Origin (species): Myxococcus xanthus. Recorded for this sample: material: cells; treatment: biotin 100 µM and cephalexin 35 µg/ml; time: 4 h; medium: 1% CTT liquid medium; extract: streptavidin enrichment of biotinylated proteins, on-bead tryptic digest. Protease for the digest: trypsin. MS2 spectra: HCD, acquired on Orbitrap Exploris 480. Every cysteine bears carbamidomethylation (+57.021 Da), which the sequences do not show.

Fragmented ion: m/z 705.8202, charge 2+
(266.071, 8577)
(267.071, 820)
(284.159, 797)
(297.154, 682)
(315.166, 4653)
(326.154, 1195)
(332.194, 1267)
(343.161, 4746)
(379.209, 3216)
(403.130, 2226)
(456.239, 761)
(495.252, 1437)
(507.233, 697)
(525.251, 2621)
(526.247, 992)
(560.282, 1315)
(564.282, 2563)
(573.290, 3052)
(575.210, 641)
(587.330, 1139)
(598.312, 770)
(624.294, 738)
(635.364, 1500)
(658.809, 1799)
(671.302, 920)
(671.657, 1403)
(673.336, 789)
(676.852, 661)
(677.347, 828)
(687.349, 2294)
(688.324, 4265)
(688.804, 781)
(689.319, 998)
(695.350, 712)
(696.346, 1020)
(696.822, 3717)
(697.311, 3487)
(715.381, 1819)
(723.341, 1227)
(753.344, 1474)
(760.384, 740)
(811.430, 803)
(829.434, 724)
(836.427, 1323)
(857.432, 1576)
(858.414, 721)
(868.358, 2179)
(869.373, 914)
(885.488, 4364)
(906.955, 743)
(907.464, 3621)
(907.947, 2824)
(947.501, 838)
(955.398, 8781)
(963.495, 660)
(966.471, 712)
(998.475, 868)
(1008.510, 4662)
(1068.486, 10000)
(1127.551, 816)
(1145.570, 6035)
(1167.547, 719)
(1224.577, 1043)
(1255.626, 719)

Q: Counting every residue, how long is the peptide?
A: Peptide length = 13 residues.

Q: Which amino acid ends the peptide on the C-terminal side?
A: The residue is lysine (K).

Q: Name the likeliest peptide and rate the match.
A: DAGVLSDEEYNAK
Match probability: 99%

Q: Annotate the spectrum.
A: 332.194 y3, 495.252 y4, 624.294 y5, 753.344 y6, 868.358 y7, 955.398 y8, 1068.486 y9, 1167.547 y10, 1224.577 y11, 343.161 b4, 456.239 b5, 315.166 y3-NH3, 696.822 parent-H2O^2+, 697.311 parent-NH3^2+

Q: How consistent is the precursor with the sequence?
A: Theoretical m/z 705.8228; mass error -3.7 ppm.

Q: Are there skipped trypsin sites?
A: There are none.

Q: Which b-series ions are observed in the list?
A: b4 and b5.